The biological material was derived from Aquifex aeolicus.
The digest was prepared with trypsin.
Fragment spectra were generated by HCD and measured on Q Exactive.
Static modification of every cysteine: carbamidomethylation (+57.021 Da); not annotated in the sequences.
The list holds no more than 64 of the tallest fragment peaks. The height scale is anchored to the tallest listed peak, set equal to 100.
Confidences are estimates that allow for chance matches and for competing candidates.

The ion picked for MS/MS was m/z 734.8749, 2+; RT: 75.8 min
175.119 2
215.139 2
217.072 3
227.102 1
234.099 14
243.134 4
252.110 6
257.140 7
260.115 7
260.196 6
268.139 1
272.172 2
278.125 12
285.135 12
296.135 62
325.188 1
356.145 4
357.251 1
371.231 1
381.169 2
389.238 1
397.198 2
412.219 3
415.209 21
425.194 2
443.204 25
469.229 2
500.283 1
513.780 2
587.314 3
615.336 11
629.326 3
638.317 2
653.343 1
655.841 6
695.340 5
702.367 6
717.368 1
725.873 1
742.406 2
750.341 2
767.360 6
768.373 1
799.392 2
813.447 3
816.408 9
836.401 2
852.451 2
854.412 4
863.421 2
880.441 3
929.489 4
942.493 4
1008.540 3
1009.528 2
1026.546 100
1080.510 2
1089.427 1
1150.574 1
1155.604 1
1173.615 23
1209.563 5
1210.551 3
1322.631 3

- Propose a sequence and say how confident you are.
  GTHFPINSPEELK
Probability: 99%
Alternative assignments: none in contention

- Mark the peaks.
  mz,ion
215.139,internal EL-CO
227.102,internal PE
243.134,internal EL
257.140,internal HF-CO
260.196,y2
268.139,a3
278.125,b3-H2O
285.135,internal HF
296.135,b3
325.188,internal PIN
356.145,internal PEE
371.231,y3-H2O
389.238,y3
412.219,internal PINS
415.209,a4
425.194,b4-H2O
443.204,b4
469.229,internal PEEL
513.780,y9++
587.314,y10++
615.336,y5
638.317,internal PINSPE
653.343,b6
655.841,y11++
702.367,y6
725.873,parent-H2O++
799.392,y7-NH3
816.408,y7
836.401,b8-H2O
854.412,b8
929.489,y8
1008.540,y9-H2O
1009.528,y9-NH3
1026.546,y9
1080.510,b10
1155.604,y10-H2O
1173.615,y10
1209.563,b11
1322.631,b12

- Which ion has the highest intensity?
  The peak at m/z 1026.546 comes from y9, that is, the last 9 residues (PINSPEELK), charge 1+.